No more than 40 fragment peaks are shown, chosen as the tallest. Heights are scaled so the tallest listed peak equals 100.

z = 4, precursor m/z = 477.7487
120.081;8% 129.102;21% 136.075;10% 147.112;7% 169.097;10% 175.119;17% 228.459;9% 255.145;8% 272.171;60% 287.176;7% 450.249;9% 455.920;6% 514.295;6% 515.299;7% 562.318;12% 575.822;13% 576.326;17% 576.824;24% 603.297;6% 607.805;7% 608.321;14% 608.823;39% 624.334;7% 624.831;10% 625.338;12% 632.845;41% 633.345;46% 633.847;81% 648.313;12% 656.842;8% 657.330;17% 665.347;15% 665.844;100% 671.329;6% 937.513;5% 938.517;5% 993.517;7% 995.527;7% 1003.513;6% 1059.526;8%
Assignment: KEM(ox)TNEEKNIITNLSK [tentative]
Measured neutral mass: 1906.966 Da
Fragment annotation: y1-H2O = 129.102; y5 = 562.318; y1 = 147.112

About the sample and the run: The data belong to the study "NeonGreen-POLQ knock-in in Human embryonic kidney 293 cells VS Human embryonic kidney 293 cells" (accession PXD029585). Source organism: Homo sapiens. Conditions of this sample: strain: HEK-293T; material: nuclear extract; extract: mNeonGreen-Trap immunoprecipitation. Proteolysis: trypsin. Which instrument and fragmentation? Orbitrap Exploris 480 and HCD.